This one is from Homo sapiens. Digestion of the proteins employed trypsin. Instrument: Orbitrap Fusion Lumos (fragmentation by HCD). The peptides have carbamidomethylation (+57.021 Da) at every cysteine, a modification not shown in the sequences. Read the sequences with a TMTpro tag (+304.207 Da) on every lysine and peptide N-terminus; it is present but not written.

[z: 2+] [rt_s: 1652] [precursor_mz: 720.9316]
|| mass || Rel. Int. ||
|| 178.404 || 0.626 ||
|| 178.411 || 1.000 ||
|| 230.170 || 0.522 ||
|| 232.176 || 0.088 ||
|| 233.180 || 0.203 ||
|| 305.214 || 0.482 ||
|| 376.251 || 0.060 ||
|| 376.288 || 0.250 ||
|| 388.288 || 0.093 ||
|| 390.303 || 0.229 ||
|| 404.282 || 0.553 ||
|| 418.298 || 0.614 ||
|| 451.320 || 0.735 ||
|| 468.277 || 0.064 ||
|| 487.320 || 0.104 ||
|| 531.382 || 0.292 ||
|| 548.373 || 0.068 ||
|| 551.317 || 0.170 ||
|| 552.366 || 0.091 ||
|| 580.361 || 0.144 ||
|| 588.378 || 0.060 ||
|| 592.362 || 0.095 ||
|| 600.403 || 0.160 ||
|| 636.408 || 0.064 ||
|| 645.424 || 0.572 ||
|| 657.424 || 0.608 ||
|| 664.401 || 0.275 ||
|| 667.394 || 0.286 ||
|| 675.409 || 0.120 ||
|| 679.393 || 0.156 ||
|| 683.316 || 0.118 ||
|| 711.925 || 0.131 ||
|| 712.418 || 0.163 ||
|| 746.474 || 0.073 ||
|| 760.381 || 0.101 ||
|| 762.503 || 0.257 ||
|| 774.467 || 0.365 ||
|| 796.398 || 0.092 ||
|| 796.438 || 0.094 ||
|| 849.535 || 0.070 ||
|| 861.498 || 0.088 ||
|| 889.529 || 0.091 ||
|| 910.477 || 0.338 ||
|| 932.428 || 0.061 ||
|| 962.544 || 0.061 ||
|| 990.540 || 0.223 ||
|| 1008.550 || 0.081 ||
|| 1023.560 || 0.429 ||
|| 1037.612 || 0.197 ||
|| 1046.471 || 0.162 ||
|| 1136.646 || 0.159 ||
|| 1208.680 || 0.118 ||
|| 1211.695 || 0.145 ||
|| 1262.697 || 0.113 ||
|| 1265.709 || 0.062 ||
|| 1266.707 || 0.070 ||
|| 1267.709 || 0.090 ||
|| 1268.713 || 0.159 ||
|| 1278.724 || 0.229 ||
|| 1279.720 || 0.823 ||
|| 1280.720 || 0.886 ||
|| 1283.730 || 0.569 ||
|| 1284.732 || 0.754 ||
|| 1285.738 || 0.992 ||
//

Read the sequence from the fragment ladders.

The neutral mass is 1439.849 Da for the 2+ precursor at m/z 720.9316.

The y series goes from the C-terminus, and its starting value is water plus a proton (19.018):
y1 451.320: +432.302 = K(+304.21)
y2 580.361: +129.041 = E
y3 667.394: +87.033 = S
y4 796.438: +129.044 = E
y5 910.477: +114.039 = N
y6 1023.560: +113.083 = L/I
MH+ - last y ion: 417.30 = L/I with the terminal +304.21

For the b series, read from the N-terminus and start from a proton (1.007):
b1 418.298: +417.291 = L/I with the terminal +304.21
b2 531.382: +113.084 = L/I
b3 645.424: +114.042 = N
b4 774.467: +129.043 = E
b5 861.498: +87.031 = S
b6 990.540: +129.042 = E
The whole peptide (MH+ - H2O) lies 432.31 above the last b ion, matching K(+304.21)

The matched sequence, LLNESEK, has a theoretical mass of 1439.848 Da. These steps cannot tell L from I.

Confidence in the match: 99%
Labelled peaks: tag ion at 305.214; a1 at 390.303; b1 at 418.298; y1 at 451.320; b2 at 531.382; y2 at 580.361; b3 at 645.424; y3 at 667.394; precursor-18^2 at 711.925; precursor-17^2 at 712.418; a4 at 746.474; b4 at 774.467; y4 at 796.438; b5 at 861.498; y5 at 910.477; a6 at 962.544; b6 at 990.540; y6 at 1023.560
Looks chimeric with: VSTSPLTK [z=2] - y2 at 552.366; b3 at 592.362; b4 at 679.393; y4 at 762.503; y5 at 849.535; b6 at 889.529; y7 at 1037.612